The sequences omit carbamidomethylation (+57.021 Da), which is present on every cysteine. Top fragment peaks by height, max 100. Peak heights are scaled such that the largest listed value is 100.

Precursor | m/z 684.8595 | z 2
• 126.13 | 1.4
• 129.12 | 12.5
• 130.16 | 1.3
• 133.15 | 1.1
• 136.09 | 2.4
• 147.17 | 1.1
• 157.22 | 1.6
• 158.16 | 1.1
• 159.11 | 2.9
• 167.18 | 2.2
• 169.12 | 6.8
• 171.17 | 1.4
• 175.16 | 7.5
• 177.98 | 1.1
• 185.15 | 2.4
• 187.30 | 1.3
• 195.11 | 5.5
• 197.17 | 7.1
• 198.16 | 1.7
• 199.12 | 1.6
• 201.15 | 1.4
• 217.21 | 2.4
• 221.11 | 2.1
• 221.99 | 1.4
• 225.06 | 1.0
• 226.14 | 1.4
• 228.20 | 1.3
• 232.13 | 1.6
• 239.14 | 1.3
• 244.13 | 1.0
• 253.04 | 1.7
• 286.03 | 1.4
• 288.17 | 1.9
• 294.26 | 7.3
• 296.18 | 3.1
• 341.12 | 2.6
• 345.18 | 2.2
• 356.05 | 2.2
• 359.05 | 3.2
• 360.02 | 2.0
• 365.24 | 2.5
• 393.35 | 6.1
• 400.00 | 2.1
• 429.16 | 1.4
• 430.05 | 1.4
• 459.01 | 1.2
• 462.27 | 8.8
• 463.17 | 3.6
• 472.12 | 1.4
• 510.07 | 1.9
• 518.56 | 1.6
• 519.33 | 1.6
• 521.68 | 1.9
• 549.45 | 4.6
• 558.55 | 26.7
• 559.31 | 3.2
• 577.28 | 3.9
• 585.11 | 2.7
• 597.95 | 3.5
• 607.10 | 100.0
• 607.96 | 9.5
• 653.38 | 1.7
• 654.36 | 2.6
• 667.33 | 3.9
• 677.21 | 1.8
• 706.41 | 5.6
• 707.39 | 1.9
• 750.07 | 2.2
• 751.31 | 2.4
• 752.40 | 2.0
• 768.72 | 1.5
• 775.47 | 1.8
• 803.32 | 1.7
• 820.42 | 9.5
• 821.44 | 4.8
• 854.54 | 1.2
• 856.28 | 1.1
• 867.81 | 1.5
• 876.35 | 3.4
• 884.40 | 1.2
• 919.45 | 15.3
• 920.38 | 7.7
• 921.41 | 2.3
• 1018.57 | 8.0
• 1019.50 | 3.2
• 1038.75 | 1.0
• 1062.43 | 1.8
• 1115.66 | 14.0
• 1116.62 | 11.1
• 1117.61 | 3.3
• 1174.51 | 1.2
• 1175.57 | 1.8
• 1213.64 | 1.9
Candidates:
* GVPPVVNEDVSTR, confident, 99%
Modified residues: none
Calculated mass: 1367.7045 Da
Precursor mass error: -0.0 ppm
Backbone bonds with an ion: 9 of 12
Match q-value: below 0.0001
Fragment ions: 129.12 = a2, 175.16 = y1, 462.27 = y4, 463.17 = y4 iso1, 549.45 = b6, 558.55 = y10^2+, 577.28 = y5, 607.10 = y11^2+, 706.41 = y6, 707.39 = y6 iso1, 820.42 = y7, 821.44 = y7 iso1, 919.45 = y8, 920.38 = y8 iso1, 1018.57 = y9, 1019.50 = y9 iso1, 1115.66 = y10, 1116.62 = y10 iso1

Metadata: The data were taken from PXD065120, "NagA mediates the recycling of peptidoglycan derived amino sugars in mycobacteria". The sample derives from Mycolicibacterium smegmatis. Recorded for this sample: material: whole cells; medium: Middlebrook 7H9; time: mid-exponential phase (OD600 0.8); genotype: wild type. Digestion: trypsin. The peptides were measured on Orbitrap Fusion. Expect fragment mass errors of up to 0.5 m/z.